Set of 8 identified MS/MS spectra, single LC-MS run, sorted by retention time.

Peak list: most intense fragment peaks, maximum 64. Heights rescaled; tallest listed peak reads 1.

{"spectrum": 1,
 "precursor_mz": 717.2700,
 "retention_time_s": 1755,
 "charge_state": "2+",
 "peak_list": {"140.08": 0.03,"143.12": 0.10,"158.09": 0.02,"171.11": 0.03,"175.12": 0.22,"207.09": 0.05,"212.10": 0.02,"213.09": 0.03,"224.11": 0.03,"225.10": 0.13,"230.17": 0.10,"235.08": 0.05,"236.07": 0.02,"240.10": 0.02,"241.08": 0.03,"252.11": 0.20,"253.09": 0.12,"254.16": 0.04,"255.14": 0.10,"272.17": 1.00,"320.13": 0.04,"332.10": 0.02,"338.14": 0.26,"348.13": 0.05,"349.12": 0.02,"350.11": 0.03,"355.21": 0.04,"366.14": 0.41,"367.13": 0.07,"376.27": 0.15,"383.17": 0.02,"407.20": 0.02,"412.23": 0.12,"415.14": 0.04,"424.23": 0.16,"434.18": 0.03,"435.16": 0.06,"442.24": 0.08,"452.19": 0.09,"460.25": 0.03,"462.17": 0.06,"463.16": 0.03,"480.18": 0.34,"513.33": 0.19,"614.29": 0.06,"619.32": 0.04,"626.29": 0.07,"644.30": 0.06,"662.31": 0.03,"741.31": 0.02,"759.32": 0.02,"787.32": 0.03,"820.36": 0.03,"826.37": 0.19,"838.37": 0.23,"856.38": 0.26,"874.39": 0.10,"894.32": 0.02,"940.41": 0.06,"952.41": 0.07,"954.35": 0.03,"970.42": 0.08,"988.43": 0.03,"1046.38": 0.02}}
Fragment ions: y1 +R 175.12 | y2 +P 272.17 | y8 954.35 | b3 +[+42.0106]-ADH 366.14 | b4 +N 480.18 | b8 894.32 | y1-17 158.09 | y2-18 254.16 | y2-17 255.14 | y3-98 355.21 | y4-98 442.24 | y6-98 644.30 | y7-98 759.32 | y8-98 856.38 | y9-98 970.42 | b3-18 348.13 | b4-18 462.17 | b4-17 463.16 | a3 338.14 | a4 452.19 | int NP 212.10 | int PD 213.09 | int HN-28 224.11 | int DH-28 225.10 | int HN 252.11 | int DH 253.09 | int DHN 367.13 | int PDSD 415.14
Peptide matches:
  [+42.0106]-ADHNPDSDST[+79.9663]PR (prob. 0.95)
Modifications: acetylation on the N-terminus and phosphorylation on T10
Formula: C53H81N18O27P
Explained intensity: 63%

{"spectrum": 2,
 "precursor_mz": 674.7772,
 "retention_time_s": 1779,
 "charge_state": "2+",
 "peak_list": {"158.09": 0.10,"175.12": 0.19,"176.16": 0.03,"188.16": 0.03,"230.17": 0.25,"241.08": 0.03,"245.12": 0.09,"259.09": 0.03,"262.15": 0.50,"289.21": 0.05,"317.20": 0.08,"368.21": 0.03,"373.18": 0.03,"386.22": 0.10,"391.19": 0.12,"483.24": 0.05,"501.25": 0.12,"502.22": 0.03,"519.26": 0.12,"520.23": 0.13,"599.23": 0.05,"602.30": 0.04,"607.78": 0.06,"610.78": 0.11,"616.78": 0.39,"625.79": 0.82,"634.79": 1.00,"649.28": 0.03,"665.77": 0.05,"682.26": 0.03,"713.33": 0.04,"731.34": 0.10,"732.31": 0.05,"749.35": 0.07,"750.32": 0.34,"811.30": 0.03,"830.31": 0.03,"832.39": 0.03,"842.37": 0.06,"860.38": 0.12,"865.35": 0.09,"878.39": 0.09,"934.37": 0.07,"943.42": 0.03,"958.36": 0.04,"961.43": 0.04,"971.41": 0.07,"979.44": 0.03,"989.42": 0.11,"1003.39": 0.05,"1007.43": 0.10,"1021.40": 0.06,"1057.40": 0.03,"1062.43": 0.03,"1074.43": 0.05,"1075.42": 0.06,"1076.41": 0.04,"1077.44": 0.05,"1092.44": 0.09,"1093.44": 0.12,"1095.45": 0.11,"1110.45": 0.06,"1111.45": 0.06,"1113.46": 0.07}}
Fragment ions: y1 +R 175.12 | y2 +S 262.15 | y3 +E 391.19 | y4 +E 520.23 | y5 +E 649.28 | y6 +T 750.32 | y7 +D 865.35 | b1 +[+229.1629]-S 317.20 | b3 +S[+79.9663]D 599.23 | b6 +TEE 958.36 | y1-17 158.09 | y2-17 245.12 | y3-18 373.18 | y4-18 502.22 | y6-18 732.31 | y8-98 934.37 | b2-98 386.22 | b3-98 501.25 | b4-98 602.30 | b4-18 682.26 | b5-98 731.34 | b5-18 811.30 | b6-98 860.38 | b7-98 989.42 | a1 289.21 | precursor-98^2 625.79 | precursor-18^2 665.77 | int EE-18 241.08 | int EE 259.09 | intact tag 230.17
Peptide matches:
  [+229.1629]-SS[+79.9663]DTEEESR (prob. 0.99)
Modifications: a TMT 6/10/11-plex tag on the N-terminus and phosphorylation on S2
Formula: C46[13C]4H83N13[15N]O27P
Explained intensity: 54%
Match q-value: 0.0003

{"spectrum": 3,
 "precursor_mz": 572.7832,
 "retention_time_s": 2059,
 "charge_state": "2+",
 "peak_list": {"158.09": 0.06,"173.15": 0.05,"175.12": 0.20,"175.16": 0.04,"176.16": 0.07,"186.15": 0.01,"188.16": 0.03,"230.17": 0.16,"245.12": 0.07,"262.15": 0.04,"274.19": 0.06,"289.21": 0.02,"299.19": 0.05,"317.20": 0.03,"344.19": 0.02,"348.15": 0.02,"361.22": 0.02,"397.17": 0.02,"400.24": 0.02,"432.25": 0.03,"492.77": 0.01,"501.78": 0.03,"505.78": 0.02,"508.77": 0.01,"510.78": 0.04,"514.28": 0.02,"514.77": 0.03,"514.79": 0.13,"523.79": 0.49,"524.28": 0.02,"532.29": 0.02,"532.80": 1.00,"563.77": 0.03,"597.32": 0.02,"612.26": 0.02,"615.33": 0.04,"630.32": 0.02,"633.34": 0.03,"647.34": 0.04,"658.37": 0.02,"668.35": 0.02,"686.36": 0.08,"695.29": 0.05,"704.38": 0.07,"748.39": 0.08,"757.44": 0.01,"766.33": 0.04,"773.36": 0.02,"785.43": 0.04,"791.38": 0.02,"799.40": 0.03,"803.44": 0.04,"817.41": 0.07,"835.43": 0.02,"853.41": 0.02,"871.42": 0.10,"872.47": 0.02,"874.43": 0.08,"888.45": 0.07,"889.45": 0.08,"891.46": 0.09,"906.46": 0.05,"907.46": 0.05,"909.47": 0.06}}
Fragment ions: y1 +R 175.12 | y2 +S 262.15 | y3 +V 361.22 | y4 +A 432.25 | y6 +NT 647.34 | y7 +T 748.39 | b1 +[+229.1629]-S[+79.9663] 397.17 | b3 +TN 612.26 | y1-17 158.09 | y2-17 245.12 | y3-17 344.19 | y6-17 630.32 | b2-98 400.24 | b3-98 514.28 | b4-98 615.33 | b4-18 695.29 | b5-98 686.36 | b5-18 766.33 | b6-98 785.43 | b7-98 872.47 | precursor-98^2 523.79 | precursor-18^2 563.77 | intact tag 230.17
Peptide matches:
  [+229.1629]-S[+79.9663]TNTAVSR (prob. 0.95)
Modifications: a TMT 6/10/11-plex tag on the N-terminus and phosphorylation on S1
Formula: C40[13C]4H79N13[15N]O19P
Explained intensity: 38%
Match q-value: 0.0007

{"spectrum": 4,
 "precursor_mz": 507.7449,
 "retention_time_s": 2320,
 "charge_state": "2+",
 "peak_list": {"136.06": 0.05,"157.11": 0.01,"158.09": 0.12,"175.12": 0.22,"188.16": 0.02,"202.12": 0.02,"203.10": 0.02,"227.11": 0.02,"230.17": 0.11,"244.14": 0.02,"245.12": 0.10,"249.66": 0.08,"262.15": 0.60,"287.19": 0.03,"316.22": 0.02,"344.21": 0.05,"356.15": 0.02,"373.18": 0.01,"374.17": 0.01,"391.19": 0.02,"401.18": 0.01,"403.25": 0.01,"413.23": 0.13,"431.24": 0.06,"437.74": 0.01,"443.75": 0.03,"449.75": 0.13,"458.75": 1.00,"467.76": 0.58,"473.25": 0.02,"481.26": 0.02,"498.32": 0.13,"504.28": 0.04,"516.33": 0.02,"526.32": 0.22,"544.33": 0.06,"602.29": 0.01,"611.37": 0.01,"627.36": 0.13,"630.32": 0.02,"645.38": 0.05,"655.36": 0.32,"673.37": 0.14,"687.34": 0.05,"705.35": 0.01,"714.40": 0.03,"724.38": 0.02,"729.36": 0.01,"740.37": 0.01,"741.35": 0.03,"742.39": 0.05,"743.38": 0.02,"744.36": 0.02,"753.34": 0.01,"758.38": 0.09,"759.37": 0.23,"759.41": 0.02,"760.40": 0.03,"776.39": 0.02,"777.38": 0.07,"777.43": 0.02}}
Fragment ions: y1 +R 175.12 | y2 +S 262.15 | y3 +E 391.19 | y4 +L 504.28 | b1 +[+229.1629]-G 287.19 | b2 +G 344.21 | b5 +S[+79.9663]LE 753.34 | y1-18 157.11 | y1-17 158.09 | y2-18 244.14 | y2-17 245.12 | y3-18 373.18 | y3-17 374.17 | y6-98 630.32 | b3-98 413.23 | b4-98 526.32 | b5-98 655.36 | b6-98 742.39 | a2 316.22 | precursor-98^2 458.75 | intact tag 230.17
Peptide matches:
  [+229.1629]-GGS[+79.9663]LESR (prob. 0.99)
Modifications: a TMT 6/10/11-plex tag on the N-terminus and phosphorylation on S3
Formula: C35[13C]4H69N11[15N]O17P
Explained intensity: 58%
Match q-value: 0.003

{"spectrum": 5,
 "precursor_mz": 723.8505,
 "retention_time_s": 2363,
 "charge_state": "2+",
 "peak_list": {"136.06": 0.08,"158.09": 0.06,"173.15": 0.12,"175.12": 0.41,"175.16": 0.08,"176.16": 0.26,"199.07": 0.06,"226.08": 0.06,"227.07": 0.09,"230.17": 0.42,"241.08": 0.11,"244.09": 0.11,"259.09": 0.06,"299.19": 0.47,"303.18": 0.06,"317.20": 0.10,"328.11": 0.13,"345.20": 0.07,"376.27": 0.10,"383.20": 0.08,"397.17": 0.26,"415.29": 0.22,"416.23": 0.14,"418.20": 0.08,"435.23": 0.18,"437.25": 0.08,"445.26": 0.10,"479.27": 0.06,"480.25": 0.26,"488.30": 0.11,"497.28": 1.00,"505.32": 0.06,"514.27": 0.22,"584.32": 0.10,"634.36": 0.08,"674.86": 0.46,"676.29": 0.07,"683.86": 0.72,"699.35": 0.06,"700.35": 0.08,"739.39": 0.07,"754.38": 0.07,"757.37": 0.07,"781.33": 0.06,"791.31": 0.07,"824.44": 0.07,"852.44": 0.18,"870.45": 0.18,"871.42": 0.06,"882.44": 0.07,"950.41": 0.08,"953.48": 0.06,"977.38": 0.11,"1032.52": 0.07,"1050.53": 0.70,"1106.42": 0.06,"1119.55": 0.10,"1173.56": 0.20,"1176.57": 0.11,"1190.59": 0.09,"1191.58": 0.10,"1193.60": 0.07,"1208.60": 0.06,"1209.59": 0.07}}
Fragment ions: y1 +R 175.12 | y2 +Q 303.18 | y4 +PP 497.28 | y6 +QE 754.38 | y7 +Q 882.44 | y8 +A 953.48 | y9 +P 1050.53 | b1 +[+229.1629]-S[+79.9663] 397.17 | b6 950.41 | y1-17 158.09 | y3-17 383.20 | y4-18 479.27 | y4-17 480.25 | y9-18 1032.52 | b4-17 676.29 | b6-98 852.44 | precursor-98^2 674.86 | intact tag 230.17
Peptide matches:
  [+229.1629]-S[+79.9663]PAQQEPPQR (prob. 0.99)
Modifications: a TMT 6/10/11-plex tag on the N-terminus and phosphorylation on S1
Formula: C55[13C]4H97N17[15N]O22P
Explained intensity: 43%
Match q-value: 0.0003

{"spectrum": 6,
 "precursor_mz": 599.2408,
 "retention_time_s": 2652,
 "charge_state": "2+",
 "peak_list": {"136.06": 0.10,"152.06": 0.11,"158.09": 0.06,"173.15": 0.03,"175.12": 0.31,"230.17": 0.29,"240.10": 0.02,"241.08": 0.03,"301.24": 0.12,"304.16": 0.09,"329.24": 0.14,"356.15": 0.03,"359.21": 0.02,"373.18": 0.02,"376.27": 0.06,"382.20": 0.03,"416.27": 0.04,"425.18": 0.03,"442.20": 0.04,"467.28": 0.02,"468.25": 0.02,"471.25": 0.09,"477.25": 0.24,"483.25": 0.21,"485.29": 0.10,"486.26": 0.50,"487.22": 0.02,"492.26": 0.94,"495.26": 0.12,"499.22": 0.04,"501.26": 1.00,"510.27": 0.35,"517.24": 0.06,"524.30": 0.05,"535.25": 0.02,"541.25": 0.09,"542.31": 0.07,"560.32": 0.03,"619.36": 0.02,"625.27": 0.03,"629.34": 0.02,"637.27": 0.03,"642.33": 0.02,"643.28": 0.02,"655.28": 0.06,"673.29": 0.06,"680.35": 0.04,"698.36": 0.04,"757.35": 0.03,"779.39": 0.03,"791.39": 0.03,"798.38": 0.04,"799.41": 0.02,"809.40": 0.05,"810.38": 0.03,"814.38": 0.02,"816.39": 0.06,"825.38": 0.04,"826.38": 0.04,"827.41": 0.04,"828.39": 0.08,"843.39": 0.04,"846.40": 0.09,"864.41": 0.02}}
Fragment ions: y1 +R 175.12 | y2 +E 304.16 | b1 +[+229.1629]-V 329.24 | b2 +S 416.27 | y1-17 158.09 | y3-98 373.18 | y5-98 517.24 | b3-98 485.29 | b4-98 542.31 | b5-98 629.34 | a1 301.24 | intact tag 230.17
Peptide matches:
  [+229.1629]-VSS[+79.9663]GSS[+79.9663]ER (prob. 0.90)
Modifications: a TMT 6/10/11-plex tag on the N-terminus, phosphorylation on S3 and phosphorylation on S6
Formula: C38[13C]4H75N12[15N]O23P2
Explained intensity: 20%

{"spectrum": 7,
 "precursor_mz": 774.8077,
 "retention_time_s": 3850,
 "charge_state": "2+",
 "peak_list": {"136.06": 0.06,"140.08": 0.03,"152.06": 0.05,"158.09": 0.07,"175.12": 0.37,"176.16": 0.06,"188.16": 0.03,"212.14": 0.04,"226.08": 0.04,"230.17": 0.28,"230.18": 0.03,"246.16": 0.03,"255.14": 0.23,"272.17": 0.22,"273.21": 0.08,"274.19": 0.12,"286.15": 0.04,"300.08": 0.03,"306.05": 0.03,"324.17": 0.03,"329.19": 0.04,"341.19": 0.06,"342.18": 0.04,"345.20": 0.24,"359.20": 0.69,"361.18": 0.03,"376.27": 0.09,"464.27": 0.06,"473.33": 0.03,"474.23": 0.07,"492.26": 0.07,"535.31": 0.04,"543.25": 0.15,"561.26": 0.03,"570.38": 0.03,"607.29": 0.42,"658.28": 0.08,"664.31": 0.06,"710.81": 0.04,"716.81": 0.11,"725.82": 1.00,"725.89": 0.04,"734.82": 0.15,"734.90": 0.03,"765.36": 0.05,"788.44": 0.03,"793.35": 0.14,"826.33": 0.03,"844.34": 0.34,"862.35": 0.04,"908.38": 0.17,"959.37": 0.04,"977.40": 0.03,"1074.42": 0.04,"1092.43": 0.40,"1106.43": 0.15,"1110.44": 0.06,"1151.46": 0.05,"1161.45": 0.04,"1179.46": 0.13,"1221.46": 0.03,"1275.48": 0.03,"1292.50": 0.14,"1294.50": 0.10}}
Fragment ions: y1 +R 175.12 | y2 +P 272.17 | y3 +S 359.20 | y4 +D 474.23 | b1 +[+229.1629]-D 345.20 | b2 +F 492.26 | b3 +D 607.29 | b4 +G 664.31 | b5 +E 793.35 | b6 +D 908.38 | y1-17 158.09 | y2-17 255.14 | y3-18 341.19 | y3-17 342.18 | y5-98 543.25 | y6-98 658.28 | y8-98 844.34 | y9-98 959.37 | y10-98 1106.43 | b7-98 977.40 | b8-98 1092.43 | b9-98 1179.46 | a2 464.27 | a5 765.36 | precursor-98^2 725.82 | intact tag 230.17
Peptide matches:
  [+229.1629]-DFDGEDS[+79.9663]DSPR (prob. 0.99)
Modifications: a TMT 6/10/11-plex tag on the N-terminus and phosphorylation on S7
Formula: C57[13C]4H91N15[15N]O29P
Explained intensity: 74%

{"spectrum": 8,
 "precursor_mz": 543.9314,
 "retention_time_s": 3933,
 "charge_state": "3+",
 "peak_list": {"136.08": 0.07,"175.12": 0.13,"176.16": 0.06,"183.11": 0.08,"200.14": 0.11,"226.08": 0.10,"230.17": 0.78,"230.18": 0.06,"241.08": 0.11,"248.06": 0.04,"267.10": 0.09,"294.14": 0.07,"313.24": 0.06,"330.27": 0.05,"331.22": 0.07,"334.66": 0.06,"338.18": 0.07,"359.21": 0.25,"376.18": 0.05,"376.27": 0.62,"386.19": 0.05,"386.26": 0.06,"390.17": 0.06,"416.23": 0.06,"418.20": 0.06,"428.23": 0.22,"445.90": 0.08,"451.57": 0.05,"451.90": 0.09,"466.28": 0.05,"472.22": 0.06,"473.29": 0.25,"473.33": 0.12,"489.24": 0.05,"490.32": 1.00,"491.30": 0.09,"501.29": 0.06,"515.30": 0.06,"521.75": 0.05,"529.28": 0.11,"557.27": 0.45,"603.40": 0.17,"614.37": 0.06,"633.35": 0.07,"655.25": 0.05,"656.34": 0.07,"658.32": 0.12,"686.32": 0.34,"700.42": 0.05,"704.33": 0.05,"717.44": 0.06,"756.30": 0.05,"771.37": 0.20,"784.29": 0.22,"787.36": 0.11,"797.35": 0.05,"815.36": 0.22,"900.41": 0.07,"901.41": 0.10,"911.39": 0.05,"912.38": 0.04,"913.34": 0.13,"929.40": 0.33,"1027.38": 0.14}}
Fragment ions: y1 +K[+229.1629] 376.27 | y2 +N 490.32 | y3 +L 603.40 | y4 +N 717.44 | b1 +[+229.1629]-E 359.21 | b3 +S[+79.9663]E 655.25 | b4 +E 784.29 | b5 +E 913.34 | b6 +N 1027.38 | y2-17 473.29 | y4-17 700.42 | b2-98 428.23 | b3-98 557.27 | b4-98 686.32 | b5-98 815.36 | b6-98 929.40 | a1 331.22 | a4 756.30 | intact tag 230.17
Peptide matches:
  [+229.1629]-ES[+79.9663]EEENLNK[+229.1629] (prob. 0.99)
Modifications: a TMT 6/10/11-plex tag on the N-terminus, phosphorylation on S2 and a TMT 6/10/11-plex tag on K9
Formula: C59[13C]8H111N14[15N]2O28P
Explained intensity: 62%
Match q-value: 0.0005

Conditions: The sample material stems from Homo sapiens. The digesting enzyme was trypsin. Instrument: Q Exactive Plus (fragmentation by HCD).